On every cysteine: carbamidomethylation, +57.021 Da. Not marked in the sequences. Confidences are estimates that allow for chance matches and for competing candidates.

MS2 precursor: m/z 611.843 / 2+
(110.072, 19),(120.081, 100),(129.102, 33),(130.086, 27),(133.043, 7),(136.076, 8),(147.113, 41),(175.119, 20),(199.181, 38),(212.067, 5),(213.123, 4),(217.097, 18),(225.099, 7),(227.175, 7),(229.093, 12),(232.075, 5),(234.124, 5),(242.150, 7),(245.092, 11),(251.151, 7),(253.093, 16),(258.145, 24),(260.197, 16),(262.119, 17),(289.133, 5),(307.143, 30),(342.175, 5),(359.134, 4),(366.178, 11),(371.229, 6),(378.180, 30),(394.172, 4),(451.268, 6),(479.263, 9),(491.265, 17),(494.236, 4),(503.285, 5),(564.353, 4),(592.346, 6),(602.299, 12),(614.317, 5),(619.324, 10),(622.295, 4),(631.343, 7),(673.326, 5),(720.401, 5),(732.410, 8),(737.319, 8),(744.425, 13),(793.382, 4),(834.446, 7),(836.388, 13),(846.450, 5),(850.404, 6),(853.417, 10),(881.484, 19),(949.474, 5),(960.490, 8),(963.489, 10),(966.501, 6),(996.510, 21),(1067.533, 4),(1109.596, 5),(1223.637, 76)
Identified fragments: {"y(1)": 147.113, "y(2)": 260.197, "y(4)": 503.285, "y(5)": 631.343, "y(6)": 744.425, "y(7)": 881.484, "y(8)": 996.510, "y(9)": 1109.596, "b(2)": 227.175, "b(4)": 479.263, "b(5)": 592.346, "b(6)": 720.401, "b(7)": 834.446, "b(8)": 963.489, "y(1)-H2O": 129.102, "y(1)-NH3": 130.086, "y(3)-H2O": 371.229, "y(5)-NH3": 614.317, "a(2)": 199.181, "a(4)": 451.268, "a(5)": 564.353, "IDH internal": 366.178, "DHLQ internal": 494.236, "immonium H": 110.072}
Proposed sequence: LIDHLQNELK (99%)
Molecular formula: C54H91N15O17
Bonds covered: 9 of 9
Neutral mass: 1221.671 Da

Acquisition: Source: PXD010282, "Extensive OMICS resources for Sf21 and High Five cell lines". The study covers Spodoptera frugiperda and Trichoplusia ni. Recorded for this sample: strain: Sf21; material: cells; extract: tryptic peptides, high pH reversed-phase prefractionated; method: MaxQuant Andromeda peak list, HCD FTMS. Digested with trypsin. Peaks come from MaxQuant's processed lists, in which most multiply charged fragments are given as 1+.